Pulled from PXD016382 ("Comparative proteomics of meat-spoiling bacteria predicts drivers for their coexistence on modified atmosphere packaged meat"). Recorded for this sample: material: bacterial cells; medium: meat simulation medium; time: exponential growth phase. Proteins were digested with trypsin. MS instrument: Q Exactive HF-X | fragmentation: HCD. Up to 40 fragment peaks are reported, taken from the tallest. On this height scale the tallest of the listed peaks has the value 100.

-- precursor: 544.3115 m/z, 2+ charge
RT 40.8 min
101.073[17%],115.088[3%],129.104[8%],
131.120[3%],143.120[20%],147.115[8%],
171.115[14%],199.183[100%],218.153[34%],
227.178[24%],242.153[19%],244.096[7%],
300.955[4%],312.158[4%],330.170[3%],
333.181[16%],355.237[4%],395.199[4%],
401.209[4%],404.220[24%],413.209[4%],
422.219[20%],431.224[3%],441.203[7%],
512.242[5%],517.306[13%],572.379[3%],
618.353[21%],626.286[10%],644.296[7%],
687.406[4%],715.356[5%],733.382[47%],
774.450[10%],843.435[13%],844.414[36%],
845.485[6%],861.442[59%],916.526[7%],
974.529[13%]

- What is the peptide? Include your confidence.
  LLQDTLADAK
Match confidence: confident

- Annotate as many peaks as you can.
  147.12 y1 | 218.15 y2 | 333.18 y3 | 404.22 y4 | 517.31 y5 | 618.35 y6 | 733.38 y7 | 861.44 y8 | 431.22 y8^2 | 974.53 y9 | 227.18 b2 | 355.24 b3 | 129.10 y1-H2O | 843.44 y8-H2O | 844.41 y8-NH3 | 422.22 y8-H2O^2 | 199.18 a2 | 242.15 internal-LQ | 244.10 internal-QD | 312.16 internal-DTL-H2O | 330.17 internal-DTL | 401.21 internal-DTLA | 101.07 imm. Q

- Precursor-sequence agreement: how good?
  Theoretical m/z = 544.3033, thus error = +15.0 ppm.

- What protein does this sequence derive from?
  Phosphoglycerate kinase (pgk, A0AB35G0F9, Leuconostoc gelidum), residues 311 to 320; number of other genes with the same peptide: 1.